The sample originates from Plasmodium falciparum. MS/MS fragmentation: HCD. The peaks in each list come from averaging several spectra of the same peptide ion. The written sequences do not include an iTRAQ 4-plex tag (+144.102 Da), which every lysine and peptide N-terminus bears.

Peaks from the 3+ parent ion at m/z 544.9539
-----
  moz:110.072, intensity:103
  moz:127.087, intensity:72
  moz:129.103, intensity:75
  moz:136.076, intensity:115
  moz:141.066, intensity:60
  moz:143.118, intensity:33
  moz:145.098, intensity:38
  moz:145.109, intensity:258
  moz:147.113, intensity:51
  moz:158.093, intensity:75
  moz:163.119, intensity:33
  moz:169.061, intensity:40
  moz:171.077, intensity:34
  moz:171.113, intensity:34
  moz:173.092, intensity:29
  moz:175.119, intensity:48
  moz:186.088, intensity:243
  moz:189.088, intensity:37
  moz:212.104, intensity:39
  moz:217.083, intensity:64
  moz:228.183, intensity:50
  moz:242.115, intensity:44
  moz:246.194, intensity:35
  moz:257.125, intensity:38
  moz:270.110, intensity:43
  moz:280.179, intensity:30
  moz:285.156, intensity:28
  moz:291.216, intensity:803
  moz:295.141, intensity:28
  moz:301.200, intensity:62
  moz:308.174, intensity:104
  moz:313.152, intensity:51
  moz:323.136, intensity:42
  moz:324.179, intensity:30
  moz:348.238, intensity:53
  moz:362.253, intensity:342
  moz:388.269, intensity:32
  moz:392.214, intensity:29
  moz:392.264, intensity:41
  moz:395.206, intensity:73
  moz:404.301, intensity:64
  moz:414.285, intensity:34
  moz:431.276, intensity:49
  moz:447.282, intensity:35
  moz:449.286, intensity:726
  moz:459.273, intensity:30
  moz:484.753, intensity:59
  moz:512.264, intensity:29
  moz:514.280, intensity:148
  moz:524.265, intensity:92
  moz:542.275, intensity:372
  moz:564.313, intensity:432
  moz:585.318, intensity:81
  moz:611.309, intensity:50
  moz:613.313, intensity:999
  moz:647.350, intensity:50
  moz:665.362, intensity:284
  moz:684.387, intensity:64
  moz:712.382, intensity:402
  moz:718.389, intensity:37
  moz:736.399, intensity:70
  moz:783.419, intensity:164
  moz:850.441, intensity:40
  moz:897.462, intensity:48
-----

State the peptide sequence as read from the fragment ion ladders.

Neutral mass 1631.840 Da (precursor m/z 544.9539, 3+).

y ladder, read from the C-terminal end, beginning with water plus a proton (19.018):
y1 291.216: +272.198 = K(+144.10)
y2 362.253: +71.037 = A
y3 449.286: +87.033 = S
y4 564.313: +115.027 = D
y5 665.362: +101.049 = T
y6 736.399: +71.037 = A
y7 850.441: +114.042 = N
End of the y ladder to MH+: 782.41 = an unresolved gap

b ladder from the N-terminus, baseline proton = 1.007:
b1 308.174: +307.167 = Y with the terminal +144.10
b2 395.206: +87.032 = S
b3 542.275: +147.069 = F
b4 613.313: +71.038 = A
b5 712.382: +99.069 = V
b6 783.419: +71.037 = A
b7 897.462: +114.043 = N

The peptide that matches is YSFAVANATDSAK, with a calculated mass of 1631.840 Da.

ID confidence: very strong, 99%
Annotation: 291.216 -> y1, 362.253 -> y2, 449.286 -> y3, 564.313 -> y4, 665.362 -> y5, 736.399 -> y6, 850.441 -> y7, 308.174 -> b1, 395.206 -> b2, 542.275 -> b3, 613.313 -> b4, 712.382 -> b5, 783.419 -> b6, 897.462 -> b7, 431.276 -> y3-H2O, 647.350 -> y5-H2O, 324.179 -> y5-H2O(2+), 718.389 -> y6-H2O, 524.265 -> b3-H2O, 280.179 -> a1, 514.280 -> a3, 585.318 -> a4, 684.387 -> a5, 143.118 -> internal-AV-CO, 145.098 -> internal-AT-CO, 158.093 -> internal-AN-CO, 171.113 -> internal-AV, 173.092 -> internal-AT, 186.088 -> internal-AN, 189.088 -> internal-TD-CO, 217.083 -> internal-TD, 257.125 -> internal-ANA, 285.156 -> internal-VAN, 136.076 -> immonium Y, 145.109 -> intact tag